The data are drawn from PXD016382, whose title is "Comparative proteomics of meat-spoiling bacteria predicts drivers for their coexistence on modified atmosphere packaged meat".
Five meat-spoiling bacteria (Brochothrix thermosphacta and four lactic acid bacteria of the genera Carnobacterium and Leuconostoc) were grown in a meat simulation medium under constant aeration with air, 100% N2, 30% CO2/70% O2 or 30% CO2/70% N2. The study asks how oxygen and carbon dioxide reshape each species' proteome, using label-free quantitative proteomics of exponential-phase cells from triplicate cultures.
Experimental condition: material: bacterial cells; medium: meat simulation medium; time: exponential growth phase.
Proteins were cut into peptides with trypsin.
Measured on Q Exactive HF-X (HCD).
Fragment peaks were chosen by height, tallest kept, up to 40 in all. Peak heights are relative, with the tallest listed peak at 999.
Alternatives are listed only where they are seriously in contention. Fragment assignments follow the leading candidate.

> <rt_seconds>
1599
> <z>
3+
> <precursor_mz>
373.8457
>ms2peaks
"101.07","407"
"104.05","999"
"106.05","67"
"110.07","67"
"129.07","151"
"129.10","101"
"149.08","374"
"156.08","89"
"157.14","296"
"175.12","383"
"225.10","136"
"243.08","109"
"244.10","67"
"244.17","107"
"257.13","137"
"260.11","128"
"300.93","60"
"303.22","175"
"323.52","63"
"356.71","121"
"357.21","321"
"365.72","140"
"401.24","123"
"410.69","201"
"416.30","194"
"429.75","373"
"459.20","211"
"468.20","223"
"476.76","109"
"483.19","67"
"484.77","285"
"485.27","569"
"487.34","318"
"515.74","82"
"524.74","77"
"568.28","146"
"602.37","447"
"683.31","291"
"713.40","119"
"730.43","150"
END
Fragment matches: y1 (175.12); y6 2+ (410.69); y7 2+ (468.20); y7-H2O 2+ (459.20); a2 (157.14); immonium M (104.05)
Best match: LADSFYM[+15.9949]TR
Estimated confidence: moderate